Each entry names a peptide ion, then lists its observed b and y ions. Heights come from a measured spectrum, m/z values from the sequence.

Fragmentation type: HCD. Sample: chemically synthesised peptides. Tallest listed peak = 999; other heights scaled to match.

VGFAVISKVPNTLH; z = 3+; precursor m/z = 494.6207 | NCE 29
1178.689   12 y11
1107.652   29 y10
1008.584   150 y9
901.551   16 b9
895.500   284 y8
808.468   93 y7
802.482   107 b8
691.893   570 y13^2+
680.373   224 y6
674.387   19 b7
663.893   125 b13^2+
663.382   190 y12^2+
589.848   392 y11^2+
587.355   37 b6
581.304   902 y5
554.330   451 y10^2+
504.795   458 y9^2+
484.251   54 y4
474.271   88 b5
448.253   299 y8^2+
404.737   100 y7^2+
401.745   4 b8^2+
375.203   471 b4
370.208   65 y3
340.690   24 y6^2+
304.166   293 b3
291.156   210 y5^2+
269.161   114 y2
157.097   320 b2
156.077   999 y1

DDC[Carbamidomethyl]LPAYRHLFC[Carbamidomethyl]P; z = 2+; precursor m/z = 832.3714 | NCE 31
1160.567   999 y9
1063.514   164 y8
829.414   111 y6
774.858   144 y12^2+
774.840   144 b12^2+
621.290   209 b10^2+
580.787   117 y9^2+
564.748   241 b9^2+
504.176   73 b4
391.092   781 b3
276.101   312 y2
116.071   133 y1

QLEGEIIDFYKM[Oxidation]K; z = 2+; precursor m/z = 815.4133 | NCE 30
1388.677   803 y11
1259.634   519 y10
1073.570   518 y8
960.486   912 y7
898.452   107 b8
847.402   920 y6
732.375   691 y5
694.842   161 y11^2+
630.321   358 y10^2+
585.307   567 y4
422.243   542 y3
371.193   369 b3
294.148   751 y2
242.150   999 b2
147.113   185 y1